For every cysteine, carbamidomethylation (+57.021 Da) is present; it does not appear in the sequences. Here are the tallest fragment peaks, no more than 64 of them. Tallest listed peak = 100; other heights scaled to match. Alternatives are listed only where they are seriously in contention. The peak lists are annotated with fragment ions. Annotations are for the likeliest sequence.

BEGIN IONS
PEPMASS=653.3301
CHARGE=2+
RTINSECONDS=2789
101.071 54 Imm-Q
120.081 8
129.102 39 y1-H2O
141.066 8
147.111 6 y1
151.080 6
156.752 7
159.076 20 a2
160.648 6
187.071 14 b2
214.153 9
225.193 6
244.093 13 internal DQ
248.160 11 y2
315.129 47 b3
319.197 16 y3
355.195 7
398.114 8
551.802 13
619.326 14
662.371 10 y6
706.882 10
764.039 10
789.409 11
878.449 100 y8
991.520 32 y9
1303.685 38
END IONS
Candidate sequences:
1. ADQLSEETLATK: 99%
Modified residues: none
Molecular formula: C54H92N14O23
Theoretical neutral mass: 1304.6460 Da
Error: -0.3 ppm
Share of listed intensity explained: 69%
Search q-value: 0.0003
From protein: AT05261p (CG31652, Q58CJ1)
Protein positions: 1534-1545
Taxon: Drosophila melanogaster
Neutral mass: 1304.646 Da

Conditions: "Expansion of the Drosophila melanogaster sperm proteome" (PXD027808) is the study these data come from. The sample was taken from Drosophila melanogaster. Experimental condition: strain: w1118; material: sperm from seminal vesicles; time: 7 days old; medium: cornmeal medium. Digestion of the proteins employed trypsin. For these measurements the instrument was Q Exactive.